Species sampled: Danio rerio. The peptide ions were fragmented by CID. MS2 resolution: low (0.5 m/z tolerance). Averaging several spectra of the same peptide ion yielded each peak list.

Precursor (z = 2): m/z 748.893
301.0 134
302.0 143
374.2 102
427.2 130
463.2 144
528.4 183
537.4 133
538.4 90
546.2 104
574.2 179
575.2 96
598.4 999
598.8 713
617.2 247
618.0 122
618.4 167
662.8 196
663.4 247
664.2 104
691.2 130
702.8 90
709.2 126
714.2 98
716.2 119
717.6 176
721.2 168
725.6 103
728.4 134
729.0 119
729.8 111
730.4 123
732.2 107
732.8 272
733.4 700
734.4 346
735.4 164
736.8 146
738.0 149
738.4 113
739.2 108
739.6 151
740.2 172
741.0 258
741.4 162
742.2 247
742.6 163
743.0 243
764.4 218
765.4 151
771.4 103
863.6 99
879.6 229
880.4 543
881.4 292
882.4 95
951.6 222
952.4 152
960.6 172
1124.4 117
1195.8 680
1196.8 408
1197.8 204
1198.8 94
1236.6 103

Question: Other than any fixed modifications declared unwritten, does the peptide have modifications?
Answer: Negative.

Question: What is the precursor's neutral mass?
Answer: 1495.771 Da. Working: subtract the proton mass 1.00728 from the m/z, then multiply by 2.

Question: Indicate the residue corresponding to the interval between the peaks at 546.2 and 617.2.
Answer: The residue matching the gap of 71.0 is alanine (A), residue mass 71.0.

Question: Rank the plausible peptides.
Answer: TAEPFAFPVYLNK (near certain, 99%)

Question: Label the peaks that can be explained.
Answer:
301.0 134 ?
302.0 143 b(3)
374.2 102 y(3)
427.2 130 ?
463.2 144 ?
528.4 183 b(5)-H2O
537.4 133 y(4)
538.4 90 ?
546.2 104 b(5)
574.2 179 ?
575.2 96 ?
598.4 999 y(10)++
598.8 713 ?
617.2 247 b(6)
618.0 122 ?
618.4 167 ?
662.8 196 ?
663.4 247 ?
664.2 104 ?
691.2 130 ?
702.8 90 ?
709.2 126 ?
714.2 98 ?
716.2 119 ?
717.6 176 ?
721.2 168 ?
725.6 103 ?
728.4 134 ?
729.0 119 ?
729.8 111 ?
730.4 123 ?
732.2 107 ?
732.8 272 ?
733.4 700 y(6)
734.4 346 y(6) isotope
735.4 164 ?
736.8 146 ?
738.0 149 ?
738.4 113 ?
739.2 108 ?
739.6 151 ?
740.2 172 p-H2O++
741.0 258 ?
741.4 162 ?
742.2 247 ?
742.6 163 ?
743.0 243 ?
764.4 218 b(7)
765.4 151 ?
771.4 103 ?
863.6 99 ?
879.6 229 ?
880.4 543 y(7)
881.4 292 y(7) isotope
882.4 95 ?
951.6 222 y(8)
952.4 152 y(8) isotope
960.6 172 b(9)
1124.4 117 ?
1195.8 680 y(10)
1196.8 408 y(10) isotope
1197.8 204 ?
1198.8 94 ?
1236.6 103 b(11)

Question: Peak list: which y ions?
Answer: y3, y4, y6, y7, y8 and y10.